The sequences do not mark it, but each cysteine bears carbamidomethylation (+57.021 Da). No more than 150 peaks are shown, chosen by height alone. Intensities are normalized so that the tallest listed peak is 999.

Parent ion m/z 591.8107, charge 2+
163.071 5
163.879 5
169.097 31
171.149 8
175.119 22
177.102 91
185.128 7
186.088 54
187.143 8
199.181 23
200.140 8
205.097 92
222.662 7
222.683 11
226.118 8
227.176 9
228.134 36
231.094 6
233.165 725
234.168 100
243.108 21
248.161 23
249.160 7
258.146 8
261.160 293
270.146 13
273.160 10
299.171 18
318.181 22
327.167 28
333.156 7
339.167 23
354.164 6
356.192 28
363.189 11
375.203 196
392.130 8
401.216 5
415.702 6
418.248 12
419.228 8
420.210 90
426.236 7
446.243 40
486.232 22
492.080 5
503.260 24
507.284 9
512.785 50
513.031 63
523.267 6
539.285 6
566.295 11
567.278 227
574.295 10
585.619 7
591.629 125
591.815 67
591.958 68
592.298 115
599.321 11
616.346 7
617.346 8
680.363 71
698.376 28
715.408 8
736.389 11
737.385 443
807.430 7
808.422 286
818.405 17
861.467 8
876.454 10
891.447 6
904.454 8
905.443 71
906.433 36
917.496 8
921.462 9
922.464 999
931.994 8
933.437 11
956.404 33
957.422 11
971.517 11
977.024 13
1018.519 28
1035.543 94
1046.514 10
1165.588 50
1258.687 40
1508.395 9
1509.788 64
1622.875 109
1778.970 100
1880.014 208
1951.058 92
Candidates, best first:
1) FLNAGIFGN[Deamidated]TK (confidence 99%)
Mods: deamidation on N9 | Theoretical neutral mass: 1181.6081 Da | Backbone bonds with an ion: 9 of 10 | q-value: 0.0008 | Precursor neutral mass: 1181.607 Da | Residues whose order the peaks leave open: T10-K11
Fragment matches: 922.464 -> y9, 233.165 -> a2, 737.385 -> y7, 261.160 -> b2, 808.422 -> y8, 567.278 -> y5, 375.203 -> b3, 234.168 -> a2 M+1, 1035.543 -> y10, 205.097 -> FG internal, 177.102 -> FG-CO internal, 420.210 -> y4, 905.443 -> y9-NH3, 680.363 -> y6, 591.815 -> precursor++, 186.088 -> NA internal, 446.243 -> b4, 228.134 -> LN internal, 356.192 -> LNAG internal, 503.260 -> b5, 248.161 -> y2, 486.232 -> b5-NH3, 318.181 -> GIF internal, 243.108 -> NAG internal, 299.171 -> LNA internal, 418.248 -> a4, 363.189 -> y3, 599.321 -> b6-NH3, 200.140 -> LN-CO internal, 904.454 -> y9-H2O, 616.346 -> b6

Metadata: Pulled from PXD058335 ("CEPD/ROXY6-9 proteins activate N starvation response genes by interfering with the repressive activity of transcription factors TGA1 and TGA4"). Sample source (organism): Arabidopsis thaliana. Sample conditions: strain: Col-0; material: root; treatment: biotin 150 µM, 1 h; extract: streptavidin pull-down of biotinylated proteins. Protease for the digest: trypsin. The peptides were measured on Q Exactive HF. Fragments with a clear isotope pattern were recalculated as singly charged ions.